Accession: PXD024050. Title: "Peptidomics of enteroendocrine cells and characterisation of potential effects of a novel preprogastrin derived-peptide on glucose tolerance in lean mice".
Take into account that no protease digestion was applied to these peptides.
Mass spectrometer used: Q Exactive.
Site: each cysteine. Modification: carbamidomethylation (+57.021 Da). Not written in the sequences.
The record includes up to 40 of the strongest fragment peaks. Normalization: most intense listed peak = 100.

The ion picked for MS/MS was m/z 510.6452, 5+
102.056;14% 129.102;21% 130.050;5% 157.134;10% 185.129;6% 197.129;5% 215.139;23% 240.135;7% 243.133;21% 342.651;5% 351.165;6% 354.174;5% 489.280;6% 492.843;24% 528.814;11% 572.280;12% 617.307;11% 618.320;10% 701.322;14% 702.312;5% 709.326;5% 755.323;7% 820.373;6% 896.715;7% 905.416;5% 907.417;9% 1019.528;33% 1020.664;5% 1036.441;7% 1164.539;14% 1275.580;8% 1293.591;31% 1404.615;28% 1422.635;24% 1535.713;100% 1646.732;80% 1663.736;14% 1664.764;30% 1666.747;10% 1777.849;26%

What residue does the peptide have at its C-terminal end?
Lysine [K].

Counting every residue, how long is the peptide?
Number of residues: 23.

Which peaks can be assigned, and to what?
1535.713 [y13], 1646.732 [y14-H2O], 1293.591 [y11], 1664.764 [y14], 1404.615 [y12-H2O], 1777.849 [y15], 1422.635 [y12], 215.139 [LE-CO internal], 129.102 [y1-H2O], 243.133 [LE internal], 102.056 [E immonium], 701.322 [b7], 1164.539 [y10], 572.280 [b6], 157.134 [AL-CO internal], 618.320 [y5], 907.417 [y8], 1275.580 [y11-H2O], 1036.441 [y9], 755.323 [b8-NH3], 351.165 [b7²⁺], 185.129 [AL internal], 820.373 [y7], 489.280 [y4], 342.651 [b7-NH3²⁺], 354.174 [b4-NH3]

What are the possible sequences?
- KGGQSNEALELEEKESSDEERGK	99%

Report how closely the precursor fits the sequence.
Error in ppm: +0.3 (calculated m/z 510.6451).